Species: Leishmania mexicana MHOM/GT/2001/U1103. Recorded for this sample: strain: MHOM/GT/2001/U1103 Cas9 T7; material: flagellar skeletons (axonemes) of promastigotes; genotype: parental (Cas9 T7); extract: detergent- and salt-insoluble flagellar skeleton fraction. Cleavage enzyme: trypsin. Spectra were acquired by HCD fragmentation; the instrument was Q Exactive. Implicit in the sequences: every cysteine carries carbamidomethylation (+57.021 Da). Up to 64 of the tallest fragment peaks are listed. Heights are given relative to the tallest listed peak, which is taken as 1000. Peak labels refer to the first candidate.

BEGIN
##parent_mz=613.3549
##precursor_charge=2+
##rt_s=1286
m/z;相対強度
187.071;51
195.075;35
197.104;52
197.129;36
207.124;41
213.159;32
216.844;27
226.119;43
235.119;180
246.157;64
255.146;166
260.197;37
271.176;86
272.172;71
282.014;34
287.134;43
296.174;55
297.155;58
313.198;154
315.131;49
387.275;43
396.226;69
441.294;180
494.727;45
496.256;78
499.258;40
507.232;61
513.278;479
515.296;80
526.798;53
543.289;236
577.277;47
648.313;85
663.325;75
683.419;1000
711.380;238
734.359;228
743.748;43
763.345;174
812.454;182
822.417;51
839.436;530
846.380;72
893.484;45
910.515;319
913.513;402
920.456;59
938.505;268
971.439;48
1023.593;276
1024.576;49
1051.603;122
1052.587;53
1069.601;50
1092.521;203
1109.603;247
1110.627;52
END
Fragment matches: y3 +VIR 387.275; y6 +PAQ 683.419; y7 +E 812.454; y8 +T 913.513; y9 +R 1069.601; b3 +VGR 313.198; b5 +TE 543.289; b7 +PA 711.380; b8 +Q 839.436; b9 +V 938.505; y2-17 271.176; y9-17 1052.587; y9-17^2 526.798; y10-17 1109.603; b3-17 296.174; b8-17 822.417; a5 515.296; a9 910.515; internal VI 213.159; internal PAQ 297.155; internal PAQV 396.226
Shortlist:
1. VGRTEPAQVIR	0.99
Elemental formula: C52H92N18O16
Error: +1.1 ppm
Intensity explained: 55%
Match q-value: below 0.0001
Protein's organism: Leishmania mexicana